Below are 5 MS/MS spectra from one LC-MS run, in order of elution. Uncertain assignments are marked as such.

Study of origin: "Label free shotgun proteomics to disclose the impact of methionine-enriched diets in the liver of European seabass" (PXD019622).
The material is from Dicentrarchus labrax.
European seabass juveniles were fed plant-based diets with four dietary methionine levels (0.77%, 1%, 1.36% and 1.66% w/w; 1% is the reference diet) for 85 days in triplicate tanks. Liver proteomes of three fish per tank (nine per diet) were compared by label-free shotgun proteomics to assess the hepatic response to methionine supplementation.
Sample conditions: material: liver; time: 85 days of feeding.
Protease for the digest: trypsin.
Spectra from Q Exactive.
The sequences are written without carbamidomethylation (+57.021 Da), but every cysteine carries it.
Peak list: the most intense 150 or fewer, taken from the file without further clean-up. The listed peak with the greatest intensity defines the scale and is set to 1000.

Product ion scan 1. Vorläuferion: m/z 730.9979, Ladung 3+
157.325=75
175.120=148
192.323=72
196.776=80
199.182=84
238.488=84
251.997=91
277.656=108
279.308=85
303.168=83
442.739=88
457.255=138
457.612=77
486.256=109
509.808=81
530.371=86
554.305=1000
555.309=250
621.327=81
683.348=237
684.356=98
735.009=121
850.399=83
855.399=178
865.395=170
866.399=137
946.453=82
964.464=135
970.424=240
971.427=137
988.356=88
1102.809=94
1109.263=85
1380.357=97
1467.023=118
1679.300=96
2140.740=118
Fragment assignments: no assignments
Peptide call: no peptide assigned

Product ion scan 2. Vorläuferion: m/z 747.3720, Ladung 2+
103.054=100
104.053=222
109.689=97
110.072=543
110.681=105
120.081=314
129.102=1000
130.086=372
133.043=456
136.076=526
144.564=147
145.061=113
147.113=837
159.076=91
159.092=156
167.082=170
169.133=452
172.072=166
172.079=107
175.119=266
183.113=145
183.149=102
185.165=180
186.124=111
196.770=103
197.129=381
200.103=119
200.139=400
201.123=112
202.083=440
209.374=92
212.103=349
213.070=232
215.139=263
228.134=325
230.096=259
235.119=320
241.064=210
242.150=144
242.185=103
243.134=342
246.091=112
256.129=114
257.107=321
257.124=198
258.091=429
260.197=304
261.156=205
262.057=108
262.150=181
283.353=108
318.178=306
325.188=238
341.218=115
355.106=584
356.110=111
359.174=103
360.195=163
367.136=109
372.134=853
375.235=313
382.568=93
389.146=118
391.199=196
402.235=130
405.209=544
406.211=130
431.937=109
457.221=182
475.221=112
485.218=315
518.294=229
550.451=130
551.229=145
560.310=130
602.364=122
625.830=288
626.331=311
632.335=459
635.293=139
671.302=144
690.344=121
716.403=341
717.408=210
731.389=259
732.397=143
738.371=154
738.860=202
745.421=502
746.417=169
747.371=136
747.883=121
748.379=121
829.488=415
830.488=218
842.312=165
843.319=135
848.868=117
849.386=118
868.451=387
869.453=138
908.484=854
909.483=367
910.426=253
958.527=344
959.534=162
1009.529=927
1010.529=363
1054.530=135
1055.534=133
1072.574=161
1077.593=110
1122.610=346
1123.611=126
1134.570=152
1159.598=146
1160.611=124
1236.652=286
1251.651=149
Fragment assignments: no assignments
Peptide call: not identified

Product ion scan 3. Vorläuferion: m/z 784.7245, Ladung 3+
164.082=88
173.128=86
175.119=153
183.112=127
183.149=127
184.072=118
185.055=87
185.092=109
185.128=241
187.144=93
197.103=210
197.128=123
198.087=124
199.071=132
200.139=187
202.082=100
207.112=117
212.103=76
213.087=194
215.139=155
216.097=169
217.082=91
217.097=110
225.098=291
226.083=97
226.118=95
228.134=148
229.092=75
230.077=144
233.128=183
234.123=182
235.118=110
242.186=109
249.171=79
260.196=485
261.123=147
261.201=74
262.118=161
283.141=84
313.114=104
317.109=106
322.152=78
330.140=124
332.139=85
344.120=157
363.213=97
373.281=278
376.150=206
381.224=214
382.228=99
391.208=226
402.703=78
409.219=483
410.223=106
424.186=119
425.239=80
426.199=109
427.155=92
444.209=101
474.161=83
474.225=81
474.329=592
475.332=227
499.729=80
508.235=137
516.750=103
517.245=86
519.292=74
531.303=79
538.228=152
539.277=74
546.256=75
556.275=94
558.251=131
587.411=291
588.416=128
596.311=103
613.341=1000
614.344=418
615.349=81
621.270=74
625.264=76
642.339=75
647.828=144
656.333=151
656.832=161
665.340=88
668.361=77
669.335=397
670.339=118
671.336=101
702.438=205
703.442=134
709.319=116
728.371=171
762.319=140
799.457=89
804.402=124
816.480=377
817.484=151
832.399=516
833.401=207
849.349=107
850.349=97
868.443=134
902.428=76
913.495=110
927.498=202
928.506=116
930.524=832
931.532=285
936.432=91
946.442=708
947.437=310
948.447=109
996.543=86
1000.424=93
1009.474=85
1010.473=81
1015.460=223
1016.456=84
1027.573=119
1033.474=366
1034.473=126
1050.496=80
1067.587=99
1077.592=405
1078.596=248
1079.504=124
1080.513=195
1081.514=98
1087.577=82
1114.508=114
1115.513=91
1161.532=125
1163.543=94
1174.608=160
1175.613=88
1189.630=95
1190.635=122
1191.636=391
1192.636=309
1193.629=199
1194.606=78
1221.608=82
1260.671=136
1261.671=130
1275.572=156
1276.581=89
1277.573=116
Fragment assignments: no assignments
Peptide call: unidentified

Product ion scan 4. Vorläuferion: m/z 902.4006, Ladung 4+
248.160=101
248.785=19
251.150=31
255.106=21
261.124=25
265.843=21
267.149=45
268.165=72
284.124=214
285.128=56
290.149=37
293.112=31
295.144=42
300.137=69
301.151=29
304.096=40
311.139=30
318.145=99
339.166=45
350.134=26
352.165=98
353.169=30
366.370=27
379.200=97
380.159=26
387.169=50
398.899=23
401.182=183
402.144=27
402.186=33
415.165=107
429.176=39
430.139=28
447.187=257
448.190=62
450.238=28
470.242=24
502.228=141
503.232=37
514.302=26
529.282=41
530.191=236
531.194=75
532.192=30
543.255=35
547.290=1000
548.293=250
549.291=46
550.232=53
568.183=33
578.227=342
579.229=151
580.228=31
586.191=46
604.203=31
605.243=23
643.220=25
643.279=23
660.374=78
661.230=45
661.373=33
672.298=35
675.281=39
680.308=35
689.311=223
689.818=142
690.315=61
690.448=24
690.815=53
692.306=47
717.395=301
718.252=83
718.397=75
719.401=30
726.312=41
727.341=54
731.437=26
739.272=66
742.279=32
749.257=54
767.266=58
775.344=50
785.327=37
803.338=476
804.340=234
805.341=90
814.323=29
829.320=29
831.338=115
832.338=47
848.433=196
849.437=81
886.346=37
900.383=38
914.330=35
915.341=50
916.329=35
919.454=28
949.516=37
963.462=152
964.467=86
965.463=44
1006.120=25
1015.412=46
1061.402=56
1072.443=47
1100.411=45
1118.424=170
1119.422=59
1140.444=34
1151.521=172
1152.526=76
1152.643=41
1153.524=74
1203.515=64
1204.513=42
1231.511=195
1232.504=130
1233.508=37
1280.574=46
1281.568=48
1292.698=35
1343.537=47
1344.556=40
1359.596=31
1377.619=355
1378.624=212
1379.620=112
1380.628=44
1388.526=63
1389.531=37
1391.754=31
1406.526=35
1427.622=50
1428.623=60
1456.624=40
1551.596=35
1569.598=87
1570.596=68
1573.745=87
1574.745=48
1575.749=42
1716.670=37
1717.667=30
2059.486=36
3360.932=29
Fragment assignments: no assignments
Peptide call: unidentified

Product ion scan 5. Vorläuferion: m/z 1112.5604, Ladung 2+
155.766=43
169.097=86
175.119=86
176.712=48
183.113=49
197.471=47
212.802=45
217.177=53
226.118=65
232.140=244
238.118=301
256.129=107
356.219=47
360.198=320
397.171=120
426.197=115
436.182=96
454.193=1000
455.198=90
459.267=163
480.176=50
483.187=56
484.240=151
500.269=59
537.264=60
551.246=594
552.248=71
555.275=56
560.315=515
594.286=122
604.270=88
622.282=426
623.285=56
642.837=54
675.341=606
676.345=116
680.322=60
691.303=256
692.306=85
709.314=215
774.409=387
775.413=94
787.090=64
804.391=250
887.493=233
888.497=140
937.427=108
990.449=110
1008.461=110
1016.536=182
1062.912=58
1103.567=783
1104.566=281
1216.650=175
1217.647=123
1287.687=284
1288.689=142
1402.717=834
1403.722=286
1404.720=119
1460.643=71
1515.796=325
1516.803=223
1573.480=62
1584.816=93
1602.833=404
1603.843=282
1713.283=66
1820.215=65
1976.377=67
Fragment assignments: no assignments
Peptide call: none found